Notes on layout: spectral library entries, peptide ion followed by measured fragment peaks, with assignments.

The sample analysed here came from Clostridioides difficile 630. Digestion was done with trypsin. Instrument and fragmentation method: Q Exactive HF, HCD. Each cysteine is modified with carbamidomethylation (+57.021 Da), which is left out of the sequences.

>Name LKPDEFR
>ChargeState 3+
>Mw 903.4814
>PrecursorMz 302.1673
Peak m/z	int	Annotation
102.055	54	imm E
110.072	57
112.087	22	imm R-NH3
115.087	58
116.071	26
120.081	293	imm F
129.103	886
129.114	17	imm R
130.066	25
130.087	97
141.103	19
143.118	26
147.113	138
158.093	122	y1-NH3
175.119	385	y1
185.092	55	int PD-CO
185.165	121
187.144	70
190.099	51
204.135	16
209.991	120
213.088	128	int PD
215.138	16
226.155	23	int KP
230.078	17
230.113	18
231.080	25
231.113	20
242.185	19	b2
242.630	27
245.077	19	int DE
258.145	19
259.148	24
262.154	25
276.156	21
305.162	81	y2-NH3
305.987	28
309.185	17
322.145	22
322.188	573	y2
322.229	28
332.158	215	y5++
341.183	59	int KPD
342.131	86	int PDE
361.182	19
378.689	54
387.200	69	y6-H2O++
387.693	110	y6-NH3++
389.245	66
390.243	29
396.206	152	y6++
416.193	16
433.219	200	y3-H2O
451.230	305	y3
461.207	19
467.227	29
484.253	19
489.309	52
548.247	25	y4-H2O
549.237	27
566.258	388	y4
645.298	77	y5-H2O
646.289	53	y5-NH3
663.310	999	y5
Assignment confidence: secure

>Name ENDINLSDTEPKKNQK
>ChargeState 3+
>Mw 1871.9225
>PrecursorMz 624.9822
Peak m/z	int	Annotation
102.056	223	a1
129.102	636	y1-H2O
130.087	203	y1-NH3
136.076	291
147.113	433	y1
149.046	91
167.056	96
181.062	149
199.072	227
200.140	591	int IN-CO
201.123	373	int LS
211.824	203
213.087	100
221.085	489
225.044	354
226.044	115
226.082	619	b2-H2O
226.155	96	int PK
228.135	386	int IN
239.094	406
244.093	98	b2
249.161	169
277.154	111
278.154	246
295.103	358
299.060	90
313.114	183
323.098	195
324.084	99
333.193	208
341.109	740	b3-H2O
343.162	215	int NDI
348.192	486
349.190	494
359.121	289	b3
370.123	105
371.733	109	y6++
389.218	83	y3
391.162	100
409.172	402
426.197	320
427.187	79
454.192	81	b4-H2O
517.309	109	y4
544.290	88	y9++
579.304	90
587.807	736	y10++
596.355	89	int PKKNQ
635.328	85
644.350	557	y11++
684.344	94
692.361	197	y12-H2O++
692.858	543	y12-NH3++
701.372	999	y12++
706.855	200
724.446	81
742.459	938	y6
757.907	118	y13++
758.418	96
815.431	115	y14++
815.917	90
972.555	194	y8
973.536	92
1174.610	416	y10
Assignment confidence: secure

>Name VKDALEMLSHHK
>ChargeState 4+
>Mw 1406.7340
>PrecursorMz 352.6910
Peak m/z	int	Annotation
102.055	100	imm E
104.053	551	imm M
110.072	215	imm H
120.082	48
129.103	231	y1-H2O
130.086	89	y1-NH3
147.113	77	y1
156.076	68
167.082	148
172.116	49
174.059	92
175.119	198
185.092	106
187.072	23
187.108	35
193.624	39
201.070	142
206.134	49
210.684	28
217.137	137
219.080	144
225.098	51
226.119	42
227.655	176
229.130	70
233.096	77
241.652	47
246.156	135
247.075	309
250.165	107
254.116	42
261.092	39
266.161	189	y2-H2O
267.062	23
275.124	76
279.208	47
284.172	204	y2
311.177	50	y5++
312.193	40
315.169	37	int KDA
338.181	38	int LSH
340.189	47
342.215	60
343.160	191
344.143	65
346.144	42
359.240	341
362.158	61	int SHH
380.171	23
400.256	59
411.266	132
414.236	66	b4
421.230	67	y3
423.208	33
428.250	39	int KDAL
432.215	89	y7-H2O++
458.309	656
475.242	39	int LSHH
490.251	41	y4-H2O
508.263	207	y4
527.323	35	b5
573.336	999
583.322	45
621.349	153	y5
Assignment confidence: secure

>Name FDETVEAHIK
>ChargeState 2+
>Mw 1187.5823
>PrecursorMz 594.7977
Peak m/z	int	Annotation
102.056	36	imm E
103.054	44
110.072	109	imm H
120.081	999	imm F
129.103	112	y1-H2O
130.086	54	y1-NH3
147.113	83	y1
173.129	20
175.119	21
185.091	17
185.164	21
191.118	52
209.103	57	int AH
211.077	50
213.086	41
217.099	238
223.155	40	int HI-CO
235.108	327	a2
245.076	71	int DE
251.150	69	int HI
260.197	84	y2
263.103	422	b2
285.010	39
294.143	15
322.186	49	int AHI
328.114	51	int DET-H2O
338.146	105	int EAH
346.125	52	int DET
355.069	32
356.071	33
357.068	32
392.144	75	b3
397.256	165	y3
437.213	47	int VEAH
451.229	56	int EAHI
454.744	40	y8-H2O++
468.294	151	y4
475.181	59	b4-H2O
493.191	19	b4
510.266	37
522.304	14
538.262	68
550.299	50
579.325	56	y5-H2O
597.335	216	y5
621.293	16
639.309	17
649.292	48
651.344	38
658.391	16
667.301	73
696.404	213	y6
754.337	16
762.386	18
780.391	41
782.331	44
797.451	269	y7
895.422	37
908.474	65
909.492	21
916.474	59
926.497	196	y8
1023.498	21
1041.523	178	y9
Assignment confidence: secure

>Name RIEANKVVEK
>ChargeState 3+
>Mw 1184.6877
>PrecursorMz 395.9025
Peak m/z	int	Annotation
102.056	101	imm E
110.072	44
129.102	999	y1-H2O
130.087	496	y1-NH3
136.076	86
140.070	40
147.113	496	y1
157.109	30
171.150	124	int VV-CO
183.150	63
185.092	41
195.114	75
199.145	82	int VV
201.125	76	int VE-CO
203.103	189
208.109	36
209.092	40
210.453	93
225.172	39
226.119	453
229.118	44	int VE
231.098	73
240.135	95
258.145	350	y2-H2O
270.193	147	b2
276.156	270	y2
293.186	29	y5-NH3++
297.157	84
301.129	159
339.194	88
347.706	75	b6-H2O++
348.197	145	b6-NH3++
371.241	75	a3
375.224	328	y3
383.734	110
384.229	36
388.726	73
389.220	37
390.227	158	prec-NH3+++
392.246	108
397.731	340	b7-NH3++
399.236	484	b3
406.244	251	b7++
406.740	55
412.225	70
414.214	86
430.175	36
441.783	80
442.278	148	a4
452.262	36	b4-H2O
455.779	38	b8++
470.271	279	b4
474.294	316	y4
487.302	81
520.792	33
556.321	119	a5
560.322	170
567.292	71	b5-NH3
584.315	446	b5
601.342	211
602.388	40	y5
689.360	79
695.384	89	b6-NH3
712.410	320	b6
Assignment confidence: secure

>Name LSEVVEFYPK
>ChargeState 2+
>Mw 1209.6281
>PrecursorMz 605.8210
Peak m/z	int	Annotation
102.055	235	imm E
120.081	225	imm F
125.107	73
129.103	242	y1-H2O
130.087	89	y1-NH3
136.076	265	imm Y
147.113	158	y1
155.118	117
157.097	23
171.149	56	int VV-CO
173.129	431	a2
175.119	52
183.113	415	b2-H2O
185.165	46
189.087	72	int SE-CO
199.072	126	int SE-H2O
199.144	53	int VV
201.124	462	b2
210.207	85
211.107	26	int EV-H2O
217.082	207	int SE
226.155	165	y2-H2O
229.118	246	int EV
244.166	999	y2
249.160	74
277.119	56	int EF
283.144	66	int FY-CO
284.160	27
298.141	50	int SEV-H2O
310.176	25	int EVV-H2O
311.139	19	int FY
312.156	380	b3-H2O
316.150	164	int SEV
328.189	87	int EVV
330.167	180	b3
376.186	220	int VEF
397.209	54
401.240	55	a4
407.230	319	y3
415.218	44	int SEVV
429.236	76	b4
439.220	57
440.180	24	int EFY
457.233	56	int EVVE
475.256	65	int VVEF
511.258	64
526.252	52
539.253	66	int VEFY
544.265	25
554.300	216	y4
638.324	61
643.342	106
665.330	61	y5-H2O
668.289	22
673.321	46
683.341	350	y5
691.328	49
782.408	550	y6
881.475	304	y7
934.460	52
992.517	23	y8-H2O
1010.521	231	y8
1080.543	22
1097.553	295	y9
Assignment confidence: secure